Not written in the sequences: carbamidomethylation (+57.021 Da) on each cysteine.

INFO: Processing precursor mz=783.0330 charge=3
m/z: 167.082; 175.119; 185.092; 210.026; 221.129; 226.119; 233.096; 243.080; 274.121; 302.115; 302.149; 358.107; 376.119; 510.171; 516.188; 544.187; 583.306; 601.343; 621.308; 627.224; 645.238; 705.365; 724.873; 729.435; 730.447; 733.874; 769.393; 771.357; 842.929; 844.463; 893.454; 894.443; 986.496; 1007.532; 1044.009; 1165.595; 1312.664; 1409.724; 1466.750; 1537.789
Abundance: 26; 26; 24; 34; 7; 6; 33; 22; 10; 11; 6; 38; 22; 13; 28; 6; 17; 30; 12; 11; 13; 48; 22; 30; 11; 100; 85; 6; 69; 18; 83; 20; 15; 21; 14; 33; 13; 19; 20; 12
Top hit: EMDWTFAGPFGTYDKGQLQR (prob. 99%)
Modifications: none
Formula: C106H151N27O32S
Precursor mass error: +1.4 ppm
Bonds covered: 14 of 19
Fragment matches: y1 at 175.119; AGP internal at 226.119; a2 at 233.096; b2-H2O at 243.080; DW-CO internal at 274.121; DW internal at 302.115; GPF internal at 302.149; b3-H2O at 358.107; b3 at 376.119; b4-H2O at 544.187; y10++ at 583.306; y5 at 601.343; b5-H2O at 645.238; y12++ at 705.365; y13-H2O++ at 724.873; y6 at 729.435; y13++ at 733.874; y14++ at 769.393; y15++ at 842.929; y7 at 844.463; y16++ at 893.454; y17++ at 986.496; y8 at 1007.532; y18++ at 1044.009; y10 at 1165.595; y11 at 1312.664; y12 at 1409.724; y13 at 1466.750; y14 at 1537.789

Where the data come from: The sample was digested using trypsin. Mass spectrometer: Q Exactive.